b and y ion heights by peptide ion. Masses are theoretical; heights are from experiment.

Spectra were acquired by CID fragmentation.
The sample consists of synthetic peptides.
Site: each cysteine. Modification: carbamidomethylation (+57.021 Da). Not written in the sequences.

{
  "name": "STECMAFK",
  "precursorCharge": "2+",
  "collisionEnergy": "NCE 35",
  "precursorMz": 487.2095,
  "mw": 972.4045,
  "m_z": [147.11,189.09,294.18,318.13,365.22,393.17,443.69,478.16,496.26,609.20,656.29,680.24,785.33,827.31,886.38],
  "rel_int": [1,9,9,1,4,6,6,100,3,1,13,4,42,4,1],
  "ion": ["y1","b2","y2","b3","y3","y6^2","y7^2","b4","y4","b5","y5","b6","y6","b7","y7"]
}

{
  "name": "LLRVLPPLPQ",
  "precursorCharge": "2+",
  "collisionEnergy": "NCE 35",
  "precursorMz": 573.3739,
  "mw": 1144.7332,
  "m_z": [227.18,244.13,346.74,357.21,383.28,395.27,451.81,454.27,460.29,482.34,500.34,516.83,551.32,595.43,664.40,692.48,763.47,789.53,902.62,919.57,999.67,1032.66],
  "rel_int": [10,47,1,1,3,1,4,2,1,1,14,1,92,100,1,4,3,1,100,1,1,1],
  "ion": ["b2","y2","b6^2","y3","b3","b7^2","b8^2","y4","y8^2","b4","b9^2","y9^2","y5","b5","y6","b6","y7","b7","b8","y8","b9","y9"]
}

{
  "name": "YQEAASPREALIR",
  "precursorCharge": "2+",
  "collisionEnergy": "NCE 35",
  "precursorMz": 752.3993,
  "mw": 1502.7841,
  "m_z": [288.20,292.13,379.24,401.29,421.17,427.76,452.22,471.28,472.32,492.21,506.80,542.32,552.26,563.25,601.37,606.84,608.80,650.28,665.34,670.87,747.33,757.47,854.52,903.43,941.55,1012.59,1032.47,1083.63,1103.51,1212.67,1216.60,1329.68],
  "rel_int": [2,14,1,2,7,8,2,5,31,5,6,100,2,3,11,12,3,3,2,7,1,1,8,7,4,3,31,1,5,4,15,52],
  "ion": ["y2","b2","y6^2","y3","b3","y7^2","b8^2","y8^2","y4","b4","y9^2","y10^2","b10^2","b5","y5","y11^2","b11^2","b6","b12^2","y12^2","b7","y6","y7","b8","y8","y9","b9","y10","b10","y11","b11","b12"]
}